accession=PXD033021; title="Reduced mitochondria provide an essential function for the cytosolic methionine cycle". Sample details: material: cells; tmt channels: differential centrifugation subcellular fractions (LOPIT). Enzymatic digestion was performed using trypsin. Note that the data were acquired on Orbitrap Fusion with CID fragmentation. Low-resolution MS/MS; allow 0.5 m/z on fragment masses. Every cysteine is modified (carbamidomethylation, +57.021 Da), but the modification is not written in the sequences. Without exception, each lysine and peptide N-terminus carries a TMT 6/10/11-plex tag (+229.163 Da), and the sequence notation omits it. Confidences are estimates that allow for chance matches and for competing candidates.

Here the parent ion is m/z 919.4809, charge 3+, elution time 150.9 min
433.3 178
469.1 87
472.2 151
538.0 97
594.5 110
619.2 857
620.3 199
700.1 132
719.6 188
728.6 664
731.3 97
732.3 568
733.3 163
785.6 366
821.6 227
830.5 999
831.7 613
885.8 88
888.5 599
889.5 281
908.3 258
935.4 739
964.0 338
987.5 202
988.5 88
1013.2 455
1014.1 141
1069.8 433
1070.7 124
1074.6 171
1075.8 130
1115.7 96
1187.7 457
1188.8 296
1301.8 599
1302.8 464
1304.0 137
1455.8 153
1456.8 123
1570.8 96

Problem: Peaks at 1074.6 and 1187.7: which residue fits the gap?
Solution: Gap 113.1: leucine or isoleucine (L/I), residue mass 113.1.

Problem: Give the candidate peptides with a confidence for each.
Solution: LEVCVPFLNPNEQVGVIGESGNR, 99%

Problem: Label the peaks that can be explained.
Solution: [(433.3, "y4"), (472.2, "b2"), (538.0, "b7²⁺"), (594.5, "b8²⁺"), (619.2, "y6"), (620.3, "y6+i"), (700.1, "b10²⁺"), (719.6, "y14-H2O²⁺"), (728.6, "y14²⁺"), (731.3, "b4"), (732.3, "y7"), (733.3, "y7+i"), (785.6, "y15²⁺"), (821.6, "b12²⁺"), (830.5, "b5"), (885.8, "b13²⁺"), (888.5, "y9"), (889.5, "y9+i"), (935.4, "b14²⁺"), (987.5, "y10"), (988.5, "y10+i"), (1013.2, "b16²⁺"), (1069.8, "b17²⁺"), (1074.6, "b7"), (1075.8, "b7+i"), (1115.7, "y11"), (1187.7, "b8"), (1188.8, "b8+i"), (1301.8, "b9"), (1302.8, "b9+i"), (1455.8, "y14"), (1456.8, "y14+i")]

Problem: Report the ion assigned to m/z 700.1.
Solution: m/z 700.1 is labelled b10²⁺, which refers to the first 10 residues (LEVCVPFLNP), charge 2+.